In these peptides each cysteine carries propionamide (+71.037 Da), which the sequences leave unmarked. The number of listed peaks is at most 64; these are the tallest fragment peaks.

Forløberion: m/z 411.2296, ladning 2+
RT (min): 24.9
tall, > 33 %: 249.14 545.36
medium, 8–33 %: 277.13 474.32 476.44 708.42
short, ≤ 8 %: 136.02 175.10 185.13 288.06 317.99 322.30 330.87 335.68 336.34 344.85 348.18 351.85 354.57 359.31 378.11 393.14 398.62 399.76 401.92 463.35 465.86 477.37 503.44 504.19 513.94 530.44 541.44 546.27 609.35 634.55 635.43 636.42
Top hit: LYEAVAR (prob. 0.50); else EFTVGIR (prob. 0.05)
More than one sequence is compatible with the scan.
Observed mass: 820.445 Da
Fragment ions, taking the likeliest candidate:
136.02 → Imm-Y
249.14 → a2
277.13 → b2
545.36 → y5
546.27 → y5 13C
708.42 → y6

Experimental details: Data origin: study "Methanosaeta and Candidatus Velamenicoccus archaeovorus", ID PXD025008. Conditions of this sample: run type: fraction series; organism: Methanosaeta and Candidatus Velamenicoccus archaeovorus (enrichment culture); material: cells; medium: methanogenic medium with limonene as carbon source; fraction: gel slice 10. The peptides come from proteins digested with trypsin. Instrument: LTQ Orbitrap Velos (fragmentation by CID). Expect fragment mass errors of up to 0.5 m/z.